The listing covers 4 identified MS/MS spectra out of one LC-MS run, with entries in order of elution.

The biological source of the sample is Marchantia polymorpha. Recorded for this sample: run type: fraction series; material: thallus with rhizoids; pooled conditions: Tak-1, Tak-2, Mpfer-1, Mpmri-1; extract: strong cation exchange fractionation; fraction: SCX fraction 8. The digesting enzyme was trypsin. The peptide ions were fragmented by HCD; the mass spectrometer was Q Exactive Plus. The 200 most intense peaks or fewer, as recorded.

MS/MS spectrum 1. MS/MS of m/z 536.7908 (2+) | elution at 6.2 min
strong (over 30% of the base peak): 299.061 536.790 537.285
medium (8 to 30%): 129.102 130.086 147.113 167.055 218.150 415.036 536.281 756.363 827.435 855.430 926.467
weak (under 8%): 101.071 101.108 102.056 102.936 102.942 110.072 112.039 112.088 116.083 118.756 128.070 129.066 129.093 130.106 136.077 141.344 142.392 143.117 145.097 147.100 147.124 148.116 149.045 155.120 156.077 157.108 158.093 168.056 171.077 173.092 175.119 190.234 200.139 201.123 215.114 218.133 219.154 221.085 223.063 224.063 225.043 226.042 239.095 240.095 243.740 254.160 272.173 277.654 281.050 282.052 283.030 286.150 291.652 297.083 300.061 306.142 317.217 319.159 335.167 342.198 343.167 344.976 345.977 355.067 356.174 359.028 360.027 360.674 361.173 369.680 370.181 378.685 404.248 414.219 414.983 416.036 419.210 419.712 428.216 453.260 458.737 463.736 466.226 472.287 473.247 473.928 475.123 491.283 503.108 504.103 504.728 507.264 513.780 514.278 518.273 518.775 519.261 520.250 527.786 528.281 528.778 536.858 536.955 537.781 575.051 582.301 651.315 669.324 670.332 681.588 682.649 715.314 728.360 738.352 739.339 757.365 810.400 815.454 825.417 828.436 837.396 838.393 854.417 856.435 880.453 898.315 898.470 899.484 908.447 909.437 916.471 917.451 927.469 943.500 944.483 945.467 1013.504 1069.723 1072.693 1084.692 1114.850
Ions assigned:
y1 +K 147.113
y2 +A 218.150
y3 +V 317.217
y4 +S 404.248
y5 +S 491.283
y9 916.471
y9^2+ 458.737
b2 +RP 254.160
b4 +QA 453.260
b5 +E 582.301
b5^2+ 291.652
b6 +S 669.324
b6^2+ 335.167
b7 +S 756.363
b7^2+ 378.685
b8 +V 855.430
b8^2+ 428.216
b9 +A 926.467
b9^2+ 463.736
y1-H2O 129.102
y1-NH3 130.086
y2-H2O 200.139
y2-NH3 201.123
y9-H2O 898.470
b6-H2O 651.315
b7-H2O 738.352
b7-NH3 739.339
b7-H2O^2+ 369.680
b8-NH3 838.393
b8-H2O^2+ 419.210
b9-H2O 908.447
b9-NH3 909.437
a8 827.435
precursor-H2O^2+ 527.786
precursor-NH3^2+ 528.281
precursor^2+ 536.790
Imm-Q 101.071
Imm-K 101.108
Imm-E 102.056
Imm-R-NH3 112.088
y1-H2O isotope 130.106
y1 isotope 148.116
y2 isotope 219.154
b7-H2O^2+ isotope 370.181
b8-H2O^2+ isotope 419.712
precursor-NH3^2+ isotope 528.778
b6 isotope 670.332
b7 isotope 757.365
a8 isotope 828.436
b8 isotope 856.435
b9 isotope 927.469
Proposed sequence: RPQAESSVAK [0.99]

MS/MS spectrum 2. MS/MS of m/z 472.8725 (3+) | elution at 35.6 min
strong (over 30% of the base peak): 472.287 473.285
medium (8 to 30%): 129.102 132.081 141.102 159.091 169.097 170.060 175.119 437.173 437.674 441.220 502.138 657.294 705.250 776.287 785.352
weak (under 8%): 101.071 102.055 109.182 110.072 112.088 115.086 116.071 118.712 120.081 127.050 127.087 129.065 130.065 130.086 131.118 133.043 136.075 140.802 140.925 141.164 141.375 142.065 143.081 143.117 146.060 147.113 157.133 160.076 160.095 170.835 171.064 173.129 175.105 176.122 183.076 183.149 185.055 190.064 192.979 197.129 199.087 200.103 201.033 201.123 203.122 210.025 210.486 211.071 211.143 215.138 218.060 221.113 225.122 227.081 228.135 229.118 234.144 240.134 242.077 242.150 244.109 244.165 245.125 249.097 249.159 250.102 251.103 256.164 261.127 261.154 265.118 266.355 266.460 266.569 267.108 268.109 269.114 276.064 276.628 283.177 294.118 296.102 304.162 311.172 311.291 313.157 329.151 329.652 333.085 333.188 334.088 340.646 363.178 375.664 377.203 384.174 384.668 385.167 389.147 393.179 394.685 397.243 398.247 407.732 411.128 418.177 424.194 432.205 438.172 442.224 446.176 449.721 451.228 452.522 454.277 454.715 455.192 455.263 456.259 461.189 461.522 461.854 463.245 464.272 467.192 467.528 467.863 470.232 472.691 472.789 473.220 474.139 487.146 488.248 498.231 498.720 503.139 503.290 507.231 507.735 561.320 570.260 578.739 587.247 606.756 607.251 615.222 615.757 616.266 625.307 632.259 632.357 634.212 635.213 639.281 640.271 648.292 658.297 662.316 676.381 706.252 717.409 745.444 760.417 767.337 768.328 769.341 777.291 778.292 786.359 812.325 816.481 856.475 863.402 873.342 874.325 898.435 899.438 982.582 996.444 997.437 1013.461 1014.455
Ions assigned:
y1 +R 175.119
y2 +E 304.162
y3 +H 441.220
y3^2+ 221.113
y4 +E 570.260
y5 +S 657.294
y5^2+ 329.151
y6 +Q 785.352
y6^2+ 393.179
y7 +L 898.435
y7^2+ 449.721
y8 +D 1013.461
y8^2+ 507.231
y9^2+ +C(cam) 587.247
y10^2+ +G 615.757
b2 +WG 244.109
y3-NH3 424.194
y4-H2O^2+ 276.628
y5-H2O 639.281
y5-NH3 640.271
y6-H2O 767.337
y6-NH3 768.328
y6-H2O^2+ 384.174
y6-NH3^2+ 384.668
y8-NH3 996.444
y8-H2O^2+ 498.231
y8-NH3^2+ 498.720
y9-NH3^2+ 578.739
y10-H2O^2+ 606.756
y10-NH3^2+ 607.251
precursor-NH3^3+ 467.192
internal-GC(cam)D 333.085
internal-C(cam)DL 389.147
Imm-Q 101.071
Imm-E 102.055
Imm-H 110.072
Imm-R-NH3 112.088
Imm-C(cam) 133.043
Imm-W 159.091
Imm-W isotope 160.095
y1 isotope 176.122
y5^2+ isotope 329.652
internal-GC(cam)D isotope 334.088
y6-NH3^2+ isotope 385.167
y3 isotope 442.224
precursor-NH3^3+ isotope 467.528
precursor-NH3^3+ 2nd isotope 467.863
y8^2+ isotope 507.735
y5 isotope 658.297
y6 isotope 786.359
y7 isotope 899.438
y8 isotope 1014.455
Proposed sequence: WGC(cam)DLQSEHER [0.99]

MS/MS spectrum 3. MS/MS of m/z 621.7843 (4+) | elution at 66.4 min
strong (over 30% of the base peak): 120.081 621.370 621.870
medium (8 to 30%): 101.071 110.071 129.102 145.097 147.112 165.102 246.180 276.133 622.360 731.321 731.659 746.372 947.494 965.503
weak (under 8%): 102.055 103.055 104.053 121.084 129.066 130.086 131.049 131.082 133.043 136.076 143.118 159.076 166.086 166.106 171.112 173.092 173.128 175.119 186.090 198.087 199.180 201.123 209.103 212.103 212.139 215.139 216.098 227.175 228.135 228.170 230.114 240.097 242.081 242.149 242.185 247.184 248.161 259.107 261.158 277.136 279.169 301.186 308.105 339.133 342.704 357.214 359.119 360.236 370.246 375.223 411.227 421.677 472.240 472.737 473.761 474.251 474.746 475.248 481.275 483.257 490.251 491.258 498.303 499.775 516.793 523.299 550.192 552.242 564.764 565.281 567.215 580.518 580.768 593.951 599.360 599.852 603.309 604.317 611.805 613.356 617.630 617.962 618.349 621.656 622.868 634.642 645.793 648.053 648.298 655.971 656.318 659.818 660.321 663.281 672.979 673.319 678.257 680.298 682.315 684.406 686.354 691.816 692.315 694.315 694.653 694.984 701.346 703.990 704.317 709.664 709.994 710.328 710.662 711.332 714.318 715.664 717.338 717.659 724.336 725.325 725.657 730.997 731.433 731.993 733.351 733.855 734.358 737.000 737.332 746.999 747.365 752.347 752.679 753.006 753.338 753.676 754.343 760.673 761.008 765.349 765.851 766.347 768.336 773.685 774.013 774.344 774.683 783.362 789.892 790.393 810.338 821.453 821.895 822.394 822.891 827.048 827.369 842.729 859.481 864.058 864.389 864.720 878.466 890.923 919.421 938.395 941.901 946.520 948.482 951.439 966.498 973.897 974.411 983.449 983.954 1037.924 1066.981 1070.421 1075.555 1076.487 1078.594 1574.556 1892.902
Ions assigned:
y1 +K 147.112
y2 +V 246.180
y3 +E 375.223
y4 +D 490.251
y5 +K 618.349
y6 +I 731.433
y7 +Q 859.481
y8 +S 946.520
y8^2+ 473.761
y9 +E 1075.555
y10^2+ +M(ox) 611.805
y11^2+ +C(cam) 691.816
y12^2+ +F 765.349
y13^2+ +I 821.895
y14^3+ +H 593.951
y15^3+ +A 617.630
y16^2+ +D 983.449
y16^3+ 655.971
y17^3+ +D 694.315
y18^3+ +Q 737.000
b2 +FQ 276.133
b7^2+ 421.677
y1-H2O 129.102
y1-NH3 130.086
y2-H2O 228.170
y3-H2O 357.214
y4-H2O 472.240
y11-CH4SO^2+ 659.818
y12-CH4SO^2+ 733.351
y13-CH4SO^2+ 789.892
b2-NH3 259.107
b8-NH3 938.395
internal-SQ-H2O 198.087
internal-AH 209.103
internal-SQ 216.098
internal-QI 242.149
internal-IF 261.158
internal-FC(cam) 308.105
internal-QDD 359.119
Imm-Q 101.071
Imm-E 102.055
Imm-M 104.053
Imm-H 110.071
Imm-F 120.081
Imm-C(cam) 133.043
Imm-F isotope 121.084
y2 isotope 247.184
b2 isotope 277.136
y4 isotope 491.258
y15^3+ isotope 617.962
y11-CH4SO^2+ isotope 660.321
y11^2+ isotope 692.315
y17^3+ isotope 694.653
y17^3+ 2nd isotope 694.984
y12-CH4SO^2+ isotope 733.855
y12-CH4SO^2+ 2nd isotope 734.358
y18^3+ isotope 737.332
y12^2+ isotope 765.851
y12^2+ 2nd isotope 766.347
y13-CH4SO^2+ isotope 790.393
y13^2+ isotope 822.394
y13^2+ 2nd isotope 822.891
y16^2+ isotope 983.954
Proposed sequence: FQQDDAHIFC(cam)M(ox)ESQIKDEVK [0.99]
Probable second peptide in the scan: KLQQPPEGSIF [z=2] - y1 166.086, b2 242.185, y2 279.169, b3 370.246, b4 498.303, y7 746.372, b7 821.453, b8 878.466, b9 965.503, b10 1078.594

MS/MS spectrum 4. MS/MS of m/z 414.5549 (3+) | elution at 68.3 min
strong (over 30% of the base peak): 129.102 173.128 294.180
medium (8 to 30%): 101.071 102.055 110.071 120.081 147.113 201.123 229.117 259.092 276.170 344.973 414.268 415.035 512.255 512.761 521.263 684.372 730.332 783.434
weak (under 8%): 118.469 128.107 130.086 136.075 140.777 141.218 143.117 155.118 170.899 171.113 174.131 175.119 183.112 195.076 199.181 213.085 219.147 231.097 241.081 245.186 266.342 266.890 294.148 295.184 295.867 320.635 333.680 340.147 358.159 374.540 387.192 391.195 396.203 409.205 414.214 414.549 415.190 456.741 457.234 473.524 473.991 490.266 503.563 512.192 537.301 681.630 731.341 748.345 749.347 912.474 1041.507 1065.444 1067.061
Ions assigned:
y1 +K 147.113
y2 +F 294.180
y3 +D 409.205
y4 +K 537.301
y5 +F 684.372
y6 +V 783.434
y7 +E 912.474
y7^2+ 456.741
y8 +E 1041.507
y8^2+ 521.263
b2 +TV 201.123
y1-H2O 129.102
y1-NH3 130.086
y2-H2O 276.170
y3-H2O 391.195
y5-H2O^2+ 333.680
y8-H2O^2+ 512.255
b2-H2O 183.112
a2 173.128
precursor^3+ 414.549
internal-VE 229.117
internal-EE-CO 231.097
internal-EE-H2O 241.081
internal-EE 259.092
internal-VEE-H2O 340.147
internal-VEE 358.159
internal-VFKD 490.266
Imm-E 102.055
Imm-F 120.081
a2 isotope 174.131
y2 isotope 295.184
y8-H2O^2+ isotope 512.761
Proposed sequence: TVEEVFKDFK [0.90]